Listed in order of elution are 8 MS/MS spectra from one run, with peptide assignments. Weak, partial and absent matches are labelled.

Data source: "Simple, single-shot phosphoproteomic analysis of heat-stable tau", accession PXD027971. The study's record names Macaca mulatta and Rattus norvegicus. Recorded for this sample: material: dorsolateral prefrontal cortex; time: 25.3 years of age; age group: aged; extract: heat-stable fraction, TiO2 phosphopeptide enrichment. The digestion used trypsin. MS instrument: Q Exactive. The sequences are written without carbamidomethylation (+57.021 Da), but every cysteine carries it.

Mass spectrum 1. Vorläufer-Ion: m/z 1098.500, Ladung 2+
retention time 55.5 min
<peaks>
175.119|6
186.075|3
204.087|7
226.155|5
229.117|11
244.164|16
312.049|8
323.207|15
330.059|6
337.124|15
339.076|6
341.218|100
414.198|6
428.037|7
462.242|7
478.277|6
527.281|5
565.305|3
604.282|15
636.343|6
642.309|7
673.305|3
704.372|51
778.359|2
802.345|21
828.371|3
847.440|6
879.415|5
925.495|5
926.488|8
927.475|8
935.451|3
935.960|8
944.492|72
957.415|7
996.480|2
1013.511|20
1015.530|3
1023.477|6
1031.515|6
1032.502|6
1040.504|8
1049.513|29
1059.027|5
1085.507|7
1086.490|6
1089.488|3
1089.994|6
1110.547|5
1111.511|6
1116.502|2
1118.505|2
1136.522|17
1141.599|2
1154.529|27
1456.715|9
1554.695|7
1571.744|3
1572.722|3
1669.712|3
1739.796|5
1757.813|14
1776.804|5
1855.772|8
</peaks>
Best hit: VELGQN[Deamidated]GEEKS[Phospho]PPNASHPPK
Estimated confidence: 90%
Modifications: deamidation on N6 and phosphorylation on S11
Calculated mass: 2194.9896 Da
Bond coverage: 13 of 19
Precursor neutral mass: 2194.985 Da
What each peak is:
* 244.164 = y2
* 341.218 = y3
* 478.277 = y4
* 565.305 = y5
* 636.343 = y6
* 847.440 = y8
* 944.492 = y9
* 1554.695 = y14
* 1669.712 = y15
* 229.117 = b2
* 527.281 = b5
* 642.309 = b6
* 828.371 = b8
* 957.415 = b9
* 1085.507 = b10
* 1855.772 = b17
* 226.155 = y2-H2O
* 323.207 = y3-H2O
* 926.488 = y9-H2O
* 927.475 = y9-NH3
* 1013.511 = y10-H3PO4
* 1141.599 = y11-H3PO4
* 1456.715 = y14-H3PO4
* 1571.744 = y15-H3PO4
* 935.451 = y18-H3PO4²⁺
* 1154.529 = b11-H3PO4
* 1757.813 = b17-H3PO4
* 879.415 = b17-H3PO4²⁺
* 1049.513 = precursor-H3PO4²⁺
* 1089.488 = precursor-H2O²⁺
* 1089.994 = precursor-NH3²⁺
* 414.198 = LGQN[Deamidated] internal
* 604.282 = PPNASH internal

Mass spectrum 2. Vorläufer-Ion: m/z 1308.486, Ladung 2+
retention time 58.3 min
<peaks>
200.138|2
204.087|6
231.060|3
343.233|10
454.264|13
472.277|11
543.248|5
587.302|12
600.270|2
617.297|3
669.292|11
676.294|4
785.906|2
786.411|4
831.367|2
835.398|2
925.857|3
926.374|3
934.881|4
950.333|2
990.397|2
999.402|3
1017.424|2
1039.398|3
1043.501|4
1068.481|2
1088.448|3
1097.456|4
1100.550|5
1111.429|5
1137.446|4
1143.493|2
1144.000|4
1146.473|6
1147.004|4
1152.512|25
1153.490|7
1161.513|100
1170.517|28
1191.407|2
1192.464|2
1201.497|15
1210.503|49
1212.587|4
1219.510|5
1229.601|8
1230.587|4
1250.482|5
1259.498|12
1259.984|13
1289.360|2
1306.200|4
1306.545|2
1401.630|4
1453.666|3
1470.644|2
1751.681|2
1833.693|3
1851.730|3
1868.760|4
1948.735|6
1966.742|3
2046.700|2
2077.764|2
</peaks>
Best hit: GEAERGS[Phospho]GGS[Phospho]S[Phospho]GDELREDDEPVK
Estimated confidence: 98%
Modifications: phosphorylation on S7, phosphorylation on S10 and phosphorylation on S11
Calculated mass: 2614.9463 Da
Bond coverage: 9 of 22
Precursor neutral mass: 2614.957 Da
What each peak is:
* 343.233 = y3
* 472.277 = y4
* 587.302 = y5
* 831.367 = y7
* 1100.550 = y9
* 1229.601 = y10
* 1401.630 = y12
* 543.248 = b5
* 600.270 = b6
* 454.264 = y4-H2O
* 1212.587 = y10-NH3
* 1470.644 = y13-H3PO4
* 1751.681 = y16-H3PO4
* 669.292 = b7-H3PO4
* 950.333 = b10-H3PO4
* 1289.360 = b13-H3PO4
* 2046.700 = b19-H3PO4
* 1259.498 = precursor-H3PO4²⁺

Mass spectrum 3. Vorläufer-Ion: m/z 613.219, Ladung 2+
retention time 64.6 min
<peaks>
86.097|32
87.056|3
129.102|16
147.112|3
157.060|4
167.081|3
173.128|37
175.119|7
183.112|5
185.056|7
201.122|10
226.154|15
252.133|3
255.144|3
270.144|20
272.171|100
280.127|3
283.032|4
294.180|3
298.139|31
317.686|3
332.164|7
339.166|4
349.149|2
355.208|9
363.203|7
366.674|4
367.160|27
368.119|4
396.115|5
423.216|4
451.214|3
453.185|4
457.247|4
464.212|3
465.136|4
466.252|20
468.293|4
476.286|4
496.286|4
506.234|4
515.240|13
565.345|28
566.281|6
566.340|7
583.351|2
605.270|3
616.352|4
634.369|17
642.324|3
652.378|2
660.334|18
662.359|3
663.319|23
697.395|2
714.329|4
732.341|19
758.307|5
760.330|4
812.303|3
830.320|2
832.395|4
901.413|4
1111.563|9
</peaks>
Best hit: S[Phospho]DIS[Phospho]PLT[Phospho]PR
Estimated confidence: 95%
Modifications: phosphorylation on S1, phosphorylation on S4 and phosphorylation on T7
Calculated mass: 1224.4230 Da
Bond coverage: 6 of 8
Precursor neutral mass: 1224.423 Da
What each peak is:
* 175.119 = y1
* 272.171 = y2
* 453.185 = y3
* 663.319 = y5
* 332.164 = y5²⁺
* 830.320 = y6
* 283.032 = b2
* 396.115 = b3
* 255.144 = y2-NH3
* 355.208 = y3-H3PO4
* 468.293 = y4-H3PO4
* 565.345 = y5-H3PO4
* 732.341 = y6-H3PO4
* 812.303 = y6-H2O
* 366.674 = y6-H3PO4²⁺
* 423.216 = y7-H3PO4²⁺
* 185.056 = b2-H3PO4
* 298.139 = b3-H3PO4
* 465.136 = b4-H3PO4
* 368.119 = a3
* 86.097 = Imm-L/I

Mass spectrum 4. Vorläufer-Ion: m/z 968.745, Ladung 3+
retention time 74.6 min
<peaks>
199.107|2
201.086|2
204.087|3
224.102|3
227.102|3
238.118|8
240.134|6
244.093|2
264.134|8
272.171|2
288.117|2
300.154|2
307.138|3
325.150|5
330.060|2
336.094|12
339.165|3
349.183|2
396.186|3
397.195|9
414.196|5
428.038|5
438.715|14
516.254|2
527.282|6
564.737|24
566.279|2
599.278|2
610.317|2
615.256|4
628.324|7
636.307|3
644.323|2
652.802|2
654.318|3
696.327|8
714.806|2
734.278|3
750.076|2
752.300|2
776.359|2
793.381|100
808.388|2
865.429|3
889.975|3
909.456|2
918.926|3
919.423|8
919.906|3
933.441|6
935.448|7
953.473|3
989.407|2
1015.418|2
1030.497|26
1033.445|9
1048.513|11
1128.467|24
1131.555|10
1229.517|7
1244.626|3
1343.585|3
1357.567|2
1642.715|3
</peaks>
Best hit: AGKS[Phospho]GTSTPTT[Phospho]PGSTAITPGT[Phospho]PPSYSSR
Estimated confidence: 15%
Other possibilities: AGKS[Phospho]GTST[Phospho]PTTPGSTAITPGT[Phospho]PPSYSSR, 15%; AGKSGT[Phospho]STPTT[Phospho]PGSTAITPGT[Phospho]PPSYSSR, 10%; AGKS[Phospho]GTS[Phospho]TPTTPGSTAITPGT[Phospho]PPSYSSR, 10%
Precursor neutral mass: 2903.213 Da
What each peak is, assuming the first:
* 349.183 = y3
* 599.278 = y5
* 696.327 = y6
* 793.381 = y7
* 397.195 = y7²⁺
* 1128.467 = y10
* 564.737 = y10²⁺
* 1229.517 = y11
* 615.256 = y11²⁺
* 776.359 = y7-NH3
* 438.715 = y8-H3PO4²⁺
* 933.441 = y9-H3PO4
* 1030.497 = y10-H3PO4
* 566.279 = y11-H3PO4²⁺
* 1244.626 = y12-H3PO4
* 919.906 = y18-H3PO4²⁺
* 240.134 = b3-NH3
* 752.300 = b8-H2O
* 199.107 = TP internal
* 300.154 = TPT internal
* 336.094 = T[Phospho]PG internal
* 414.196 = PGSTA internal
* 527.282 = PGSTAI internal

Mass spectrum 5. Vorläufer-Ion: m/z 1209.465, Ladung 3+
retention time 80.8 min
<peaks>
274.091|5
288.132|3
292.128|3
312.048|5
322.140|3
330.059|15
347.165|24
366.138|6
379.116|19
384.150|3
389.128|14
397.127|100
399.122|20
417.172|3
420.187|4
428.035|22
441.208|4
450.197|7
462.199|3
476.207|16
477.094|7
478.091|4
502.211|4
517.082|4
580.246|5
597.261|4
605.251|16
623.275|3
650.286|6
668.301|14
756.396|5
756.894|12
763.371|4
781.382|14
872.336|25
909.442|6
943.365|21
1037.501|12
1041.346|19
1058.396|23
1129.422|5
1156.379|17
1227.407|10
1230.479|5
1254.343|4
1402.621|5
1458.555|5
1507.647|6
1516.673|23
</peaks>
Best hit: FTGYQAIQQQSSSETEGEGGNTADAS[Phospho]S[Phospho]EEEGDR with an M+1 precursor
Estimated confidence: 80%
Other possibilities: FTGYQAIQQQSSSETEGEGGN[Deamidated]TADAS[Phospho]S[Phospho]EEEGDR, 5%
Precursor neutral mass: 3625.373 Da (M+1 peak)
What each peak is, assuming the first:
* 347.165 = y3
* 476.207 = y4
* 605.251 = y5
* 1254.343 = y10
* 597.261 = b5
* 668.301 = b6
* 781.382 = b7
* 909.442 = b8
* 1037.501 = b9
* 1041.346 = y9-H3PO4
* 1156.379 = y10-H3PO4
* 1227.407 = y11-H3PO4
* 288.132 = b3-H2O
* 650.286 = b6-H2O
* 763.371 = b7-H2O
* 322.140 = TGY internal
* 420.187 = GYQA internal
* 450.197 = TGYQ internal

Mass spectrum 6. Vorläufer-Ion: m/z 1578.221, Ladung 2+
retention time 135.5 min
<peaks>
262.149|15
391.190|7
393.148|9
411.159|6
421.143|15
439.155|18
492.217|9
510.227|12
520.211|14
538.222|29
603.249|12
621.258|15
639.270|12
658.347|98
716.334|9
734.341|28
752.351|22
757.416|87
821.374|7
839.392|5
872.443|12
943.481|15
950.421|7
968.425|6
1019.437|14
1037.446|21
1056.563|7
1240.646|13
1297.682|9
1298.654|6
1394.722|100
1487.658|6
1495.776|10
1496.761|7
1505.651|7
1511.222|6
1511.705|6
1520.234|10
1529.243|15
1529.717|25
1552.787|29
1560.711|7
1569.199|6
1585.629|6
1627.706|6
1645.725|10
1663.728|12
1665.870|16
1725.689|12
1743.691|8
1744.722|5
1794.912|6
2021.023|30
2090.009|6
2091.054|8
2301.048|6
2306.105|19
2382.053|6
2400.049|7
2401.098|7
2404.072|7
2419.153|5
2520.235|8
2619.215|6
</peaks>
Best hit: EN[Deamidated]GHVTIS[Phospho]ESPEELGTPGPSLADVPGLESR
Estimated confidence: 90%
Modifications: deamidation on N2 and phosphorylation on S8
Calculated mass: 3154.4343 Da
Bond coverage: 18 of 29
Precursor neutral mass: 3154.427 Da
What each peak is:
* 262.149 = y2
* 391.190 = y3
* 658.347 = y6
* 757.416 = y7
* 872.443 = y8
* 943.481 = y9
* 1056.563 = y10
* 1240.646 = y12
* 1394.722 = y14
* 1495.776 = y15
* 1552.787 = y16
* 1665.870 = y17
* 1794.912 = y18
* 2021.023 = y20
* 2404.072 = y23
* 439.155 = b4
* 538.222 = b5
* 639.270 = b6
* 752.351 = b7
* 2306.105 = y23-H3PO4
* 2520.235 = y25-H3PO4
* 421.143 = b4-H2O
* 520.211 = b5-H2O
* 621.258 = b6-H2O
* 734.341 = b7-H2O
* 821.374 = b8-H3PO4
* 950.421 = b9-H3PO4
* 1037.446 = b10-H3PO4
* 1585.629 = b14-H2O
* 1663.728 = b16-H3PO4
* 1743.691 = b16-H2O
* 2301.048 = b23-H3PO4
* 411.159 = a4
* 510.227 = a5
* 1569.199 = precursor-H2O²⁺

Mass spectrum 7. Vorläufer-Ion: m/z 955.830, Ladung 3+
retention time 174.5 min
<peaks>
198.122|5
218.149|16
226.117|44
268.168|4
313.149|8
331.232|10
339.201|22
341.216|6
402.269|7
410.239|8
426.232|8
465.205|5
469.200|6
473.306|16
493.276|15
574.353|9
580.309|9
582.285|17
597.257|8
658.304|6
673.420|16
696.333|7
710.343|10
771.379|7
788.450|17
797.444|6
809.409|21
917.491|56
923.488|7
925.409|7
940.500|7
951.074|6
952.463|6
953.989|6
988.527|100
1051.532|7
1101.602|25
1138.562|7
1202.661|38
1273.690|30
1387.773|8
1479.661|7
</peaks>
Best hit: VSSS[Phospho]GSINLLESPQLATLAEDVTAALAK
Estimated confidence: 25%
Other possibilities: VSSSGS[Phospho]INLLESPQLATLAEDVTAALAK, 25%; VS[Phospho]SSGSINLLESPQLATLAEDVTAALAK, 20%; VSS[Phospho]SGSINLLESPQLATLAEDVTAALAK, 20%
Precursor neutral mass: 2864.468 Da
What each peak is, assuming the first:
* 218.149 = y2
* 331.232 = y3
* 402.269 = y4
* 473.306 = y5
* 574.353 = y6
* 673.420 = y7
* 788.450 = y8
* 917.491 = y9
* 988.527 = y10
* 1101.602 = y11
* 1202.661 = y12
* 1273.690 = y13
* 1479.661 = b14
* 797.444 = y16-H2O²⁺
* 940.500 = b10-H3PO4
* 198.122 = PQ-CO internal
* 226.117 = PQ internal
* 313.149 = SPQ internal
* 339.201 = PQL internal
* 341.216 = INL internal
* 410.239 = PQLA internal
* 426.232 = SPQL internal

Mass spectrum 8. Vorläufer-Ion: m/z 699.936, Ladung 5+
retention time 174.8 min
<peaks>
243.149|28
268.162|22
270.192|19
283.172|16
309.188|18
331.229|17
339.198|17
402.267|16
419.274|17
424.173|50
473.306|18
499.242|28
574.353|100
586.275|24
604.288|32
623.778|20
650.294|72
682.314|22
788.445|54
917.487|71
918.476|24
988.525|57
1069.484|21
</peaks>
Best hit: RLS[Phospho]NVSSSGS[Phospho]INLLES[Phospho]PQLATLAEDVTAALAK
Estimated confidence: 10%
Other possibilities: RLS[Phospho]NVSSS[Phospho]GSINLLES[Phospho]PQLATLAEDVTAALAK, 10%; RLS[Phospho]NVSS[Phospho]SGSINLLES[Phospho]PQLATLAEDVTAALAK, 10%; RLS[Phospho]NVS[Phospho]SSGSINLLES[Phospho]PQLATLAEDVTAALAK, 10%
Precursor neutral mass: 3494.644 Da
What each peak is, assuming the first:
* 331.229 = y3
* 402.267 = y4
* 473.306 = y5
* 574.353 = y6
* 788.445 = y8
* 917.487 = y9
* 988.525 = y10
* 270.192 = b2
* 650.294 = b5
* 339.198 = PQL internal